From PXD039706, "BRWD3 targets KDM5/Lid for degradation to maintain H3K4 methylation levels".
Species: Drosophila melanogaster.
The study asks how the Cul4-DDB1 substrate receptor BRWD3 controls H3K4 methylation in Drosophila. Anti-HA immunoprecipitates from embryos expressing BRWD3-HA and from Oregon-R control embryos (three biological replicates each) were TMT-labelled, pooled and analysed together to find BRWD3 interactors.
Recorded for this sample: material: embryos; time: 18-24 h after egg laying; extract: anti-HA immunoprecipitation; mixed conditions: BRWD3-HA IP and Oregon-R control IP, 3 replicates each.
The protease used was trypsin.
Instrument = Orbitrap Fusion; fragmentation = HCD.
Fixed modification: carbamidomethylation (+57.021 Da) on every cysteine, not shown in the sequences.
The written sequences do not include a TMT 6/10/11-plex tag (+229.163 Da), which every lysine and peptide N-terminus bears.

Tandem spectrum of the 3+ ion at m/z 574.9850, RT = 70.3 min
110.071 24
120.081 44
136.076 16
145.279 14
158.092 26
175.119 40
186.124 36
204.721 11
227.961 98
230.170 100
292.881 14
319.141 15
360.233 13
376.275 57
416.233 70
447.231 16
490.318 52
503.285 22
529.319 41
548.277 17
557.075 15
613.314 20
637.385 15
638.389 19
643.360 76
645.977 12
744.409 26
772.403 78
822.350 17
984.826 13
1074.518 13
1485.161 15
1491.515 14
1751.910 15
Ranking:
  DALNELNSFNK | 99%
Monoisotopic mass: 1721.9354 Da | Bond coverage: 7 of 10 | Order taken from the database: D1-A2, L6-S8
Fragment ions:
* 120.08 = F immonium
* 230.17 = tag ion
* 376.28 = y1+
* 416.23 = b2+
* 490.32 = y2+
* 529.32 = b3+
* 637.39 = y3+
* 643.36 = b4+
* 744.41 = a5+
* 772.40 = b5+